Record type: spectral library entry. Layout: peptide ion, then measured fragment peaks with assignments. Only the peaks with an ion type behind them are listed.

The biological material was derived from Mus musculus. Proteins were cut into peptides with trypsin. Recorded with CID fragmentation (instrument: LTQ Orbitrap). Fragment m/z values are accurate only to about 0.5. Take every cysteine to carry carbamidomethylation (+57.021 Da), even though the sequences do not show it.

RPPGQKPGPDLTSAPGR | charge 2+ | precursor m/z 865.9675
[329.29,6] = y3
[508.41,4] = a5
[588.39,3] = y6
[647.47,7] = b6-NH3
[664.45,9] = b6
[665.42,4] = b6 13C
[701.49,85] = y7
[702.51,27] = y7 13C
[788.14,37] = y16^2
[799.52,3] = y8-NH3
[801.63,13] = b8-NH3
[802.54,8] = b8-NH3 13C
[857.29,100] = parent-H2O^2
[1012.62,6] = b10-H2O
[1013.58,17] = b10-NH3
[1014.61,11] = b10-NH3 13C
[1030.55,55] = b10
[1031.59,28] = b10 13C
[1067.65,12] = y11
[1068.69,8] = y11 13C
[1195.68,6] = y12
[1196.64,3] = y12 13C
[1380.75,3] = y14
[1381.68,3] = y14 13C
[1385.82,3] = b14-NH3
[1402.82,6] = b14
[1403.68,5] = b14 13C
[1477.96,9] = y15
[1478.79,5] = y15 13C
[1557.88,3] = y16-NH3
[1574.90,5] = y16
[1575.98,6] = y16 13C
Confidence in the match: 99%

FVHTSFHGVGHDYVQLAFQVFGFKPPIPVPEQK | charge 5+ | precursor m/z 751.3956
[501.25,10] = y4
[633.02,36] = b17^3
[640.65,11] = y11^2
[669.19,50] = y12^2
[697.47,36] = y6
[698.53,10] = y6 13C
[724.73,47] = b19^3
[742.71,100] = y13^2 or b13^2
[792.24,34] = y14^2 or b14^2
[806.76,23] = b21^3
[825.74,11] = b22^3
[856.63,25] = b15^2 or b7
[874.84,17] = b23^3
[913.47,17] = b8
[914.51,6] = b8 13C
[929.75,7] = y16^2
[948.82,42] = b17^2
[1237.84,4] = b22^2
[1311.36,10] = b23^2
[1375.61,9] = b24^2
Confidence in the match: 99%

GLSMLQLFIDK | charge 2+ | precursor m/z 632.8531
[258.24,7] = b3
[262.27,22] = y2
[361.41,9] = a4
[375.41,41] = y3
[376.43,11] = y3 13C
[389.40,5] = b4
[474.41,10] = a5
[484.40,10] = b5-H2O
[502.42,21] = b5
[503.56,6] = b5 13C
[522.33,72] = y4
[547.82,22] = y9^2
[612.44,9] = b6-H2O
[618.53,9] = y5-NH3
[619.72,5] = y5-NH3 13C
[624.00,100] = parent-H2O^2
[725.64,17] = b7-H2O
[743.57,38] = b7
[744.46,5] = b7 13C
[763.56,55] = y6
[764.60,5] = y6 13C
[876.72,33] = y7
[877.53,6] = y7 13C
[890.68,38] = b8
[1003.73,22] = b9
[1007.78,5] = y8
[1094.74,42] = y9
[1095.80,5] = y9 13C
[1118.73,8] = b10
Confidence in the match: 99%

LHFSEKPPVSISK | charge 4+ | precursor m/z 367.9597
[217.77,22] = y4^2
[234.23,9] = y2
[251.27,3] = b2
[313.03,8] = b8^3
[346.07,10] = b9^3
[347.29,15] = y3
[434.37,52] = y4
[435.38,11] = y4 13C
[469.00,100] = b8^2
[518.50,54] = b9^2
[553.04,10] = b10-H2O^2
[562.05,14] = b10^2
Confidence in the match: 98%